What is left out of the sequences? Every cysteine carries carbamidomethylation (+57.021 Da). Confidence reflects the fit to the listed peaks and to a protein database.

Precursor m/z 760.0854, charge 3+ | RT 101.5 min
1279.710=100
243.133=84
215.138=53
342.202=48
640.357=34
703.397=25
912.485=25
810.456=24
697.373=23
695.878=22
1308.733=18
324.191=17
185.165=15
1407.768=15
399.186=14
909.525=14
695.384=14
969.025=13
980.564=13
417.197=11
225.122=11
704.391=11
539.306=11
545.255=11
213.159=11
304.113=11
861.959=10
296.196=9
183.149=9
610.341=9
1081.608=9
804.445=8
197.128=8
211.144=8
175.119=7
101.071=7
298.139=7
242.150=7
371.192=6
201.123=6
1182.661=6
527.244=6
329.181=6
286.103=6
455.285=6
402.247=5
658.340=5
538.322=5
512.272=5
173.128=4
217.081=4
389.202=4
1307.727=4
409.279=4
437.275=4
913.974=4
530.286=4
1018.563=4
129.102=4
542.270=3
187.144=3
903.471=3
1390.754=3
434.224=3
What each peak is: 175.119 = y1; 402.247 = y3; 539.306 = y4; 610.341 = y5; 697.373 = y6; 810.456 = y7; 909.525 = y8; 980.564 = y9; 1081.608 = y10; 1182.661 = y11; 1279.710 = y12; 640.357 = y12 2+; 1407.768 = y13; 704.391 = y13 2+; 804.445 = y15 2+; 861.959 = y16 2+; 912.485 = y17 2+; 969.025 = y18 2+; 1018.563 = y19 2+; 243.133 = b2; 342.202 = b3; 455.285 = b4; 1390.754 = y13-NH3; 695.384 = y13-H2O 2+; 695.878 = y13-NH3 2+; 903.471 = y17-H2O 2+; 225.122 = b2-H2O; 324.191 = b3-H2O; 437.275 = b4-H2O; 538.322 = b5-H2O; 215.138 = a2; 173.128 = int(SI-CO); 185.165 = int(LV-CO); 201.123 = int(SI); 213.159 = int(LV); 217.081 = int(TD); 242.150 = int(IQ); 286.103 = int(TDS-H2O); 304.113 = int(TDS); 329.181 = int(SIQ); 371.192 = int(PTTA); 417.197 = int(ITDS); 101.071 = imm Q
Interpretation: ELVITDSIQPTTAVLSAHNIR [near certain]
PTMs: none
Chemical formula: C99H168N28O33
Monoisotopic mass: 2277.2329 Da
Error: +0.7 ppm
Intensity explained: 82%
Cleavages seen: 17 of 20
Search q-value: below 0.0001

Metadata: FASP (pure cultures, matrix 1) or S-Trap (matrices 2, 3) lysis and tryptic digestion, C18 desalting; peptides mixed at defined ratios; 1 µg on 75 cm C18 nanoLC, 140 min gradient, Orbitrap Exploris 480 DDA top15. Digested with trypsin. Mass spectrometer Orbitrap Exploris 480, fragmentation HCD.